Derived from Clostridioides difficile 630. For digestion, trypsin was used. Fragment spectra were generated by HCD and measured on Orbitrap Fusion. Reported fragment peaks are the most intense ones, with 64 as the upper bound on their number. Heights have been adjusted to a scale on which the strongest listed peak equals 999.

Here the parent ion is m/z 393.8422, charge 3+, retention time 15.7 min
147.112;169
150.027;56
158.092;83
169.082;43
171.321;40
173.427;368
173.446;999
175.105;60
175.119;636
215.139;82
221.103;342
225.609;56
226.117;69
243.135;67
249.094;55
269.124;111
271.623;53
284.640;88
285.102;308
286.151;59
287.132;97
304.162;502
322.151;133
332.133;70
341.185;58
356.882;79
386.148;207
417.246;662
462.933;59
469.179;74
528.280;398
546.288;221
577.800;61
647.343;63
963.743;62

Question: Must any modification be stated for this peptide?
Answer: Yes, this peptide has oxidation on M1 and oxidation on M4.

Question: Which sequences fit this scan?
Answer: M[Oxidation]HTM[Oxidation]TEIER, probability 0.99

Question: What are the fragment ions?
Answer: 175.119 is y1; 304.162 is y2; 417.246 is y3; 546.288 is y4; 647.343 is y5; 285.102 is b2; 386.148 is b3; 158.092 is y1-NH3; 286.151 is y2-H2O; 287.132 is y2-NH3; 528.280 is y4-H2O; 221.103 is b2-CH4SO; 322.151 is b3-CH4SO; 215.139 is int EI-CO; 243.135 is int EI

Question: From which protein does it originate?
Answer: Leucine--tRNA ligase (leuS, Q182K8), residues 288 to 296.

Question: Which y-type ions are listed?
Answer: y1, y2, y3, y4 and y5.

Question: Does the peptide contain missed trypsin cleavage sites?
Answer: No site was missed.